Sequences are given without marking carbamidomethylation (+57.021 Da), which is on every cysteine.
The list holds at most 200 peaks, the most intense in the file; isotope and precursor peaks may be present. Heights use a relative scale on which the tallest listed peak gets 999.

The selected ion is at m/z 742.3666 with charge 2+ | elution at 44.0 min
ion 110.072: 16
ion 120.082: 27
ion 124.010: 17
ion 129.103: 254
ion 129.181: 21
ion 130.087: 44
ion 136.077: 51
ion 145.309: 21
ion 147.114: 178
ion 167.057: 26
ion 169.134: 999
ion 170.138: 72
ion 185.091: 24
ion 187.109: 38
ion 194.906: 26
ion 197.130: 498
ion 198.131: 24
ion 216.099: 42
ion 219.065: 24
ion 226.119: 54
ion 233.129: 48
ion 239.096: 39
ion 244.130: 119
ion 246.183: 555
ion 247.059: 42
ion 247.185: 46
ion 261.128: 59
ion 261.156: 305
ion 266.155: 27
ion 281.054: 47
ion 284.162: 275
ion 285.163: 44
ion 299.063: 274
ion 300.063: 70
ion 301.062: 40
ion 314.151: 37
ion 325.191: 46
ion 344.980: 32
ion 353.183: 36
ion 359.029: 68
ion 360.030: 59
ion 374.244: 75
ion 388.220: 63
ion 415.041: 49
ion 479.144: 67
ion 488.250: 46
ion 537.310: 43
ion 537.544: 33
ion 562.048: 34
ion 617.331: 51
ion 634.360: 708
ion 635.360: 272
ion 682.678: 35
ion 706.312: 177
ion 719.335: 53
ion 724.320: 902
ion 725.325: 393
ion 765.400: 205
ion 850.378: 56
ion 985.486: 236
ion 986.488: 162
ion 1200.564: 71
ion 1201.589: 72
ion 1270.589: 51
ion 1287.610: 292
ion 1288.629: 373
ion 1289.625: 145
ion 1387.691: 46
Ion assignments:
129.103,y1-H2O
130.087,y1-NH3
136.077,Y immonium
147.114,y1
169.134,a2
170.138,a2+i
187.109,internal VS
197.130,b2
198.131,b2+i
216.099,internal SQ
244.130,y2-NH3
261.156,y2
266.155,b3-H2O
284.162,b3
285.163,b3+i
353.183,b4-H2O
374.244,y3
488.250,internal PYLN
537.310,y4
617.331,y5-NH3
634.360,y5
635.360,y5+i
719.335,b7
765.400,y6
850.378,b8
985.486,y8
986.488,y8+i
1200.564,y10
1270.589,y11-NH3
1287.610,y11
Putative peptide: PVSSQGYMPYLNK, 99%
Molecular formula: C67H102N16O20S | Calculated monoisotopic mass: 1482.7177 Da | Error: +0.6 ppm | Protein: Differentially expressed in FDCP 6 homolog (DEF6, Q9H4E7) | Order taken from the database: P1-V2, S4-Q5, G6-Y7

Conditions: Source species: Homo sapiens. The technique used to fragment the peptides was HCD.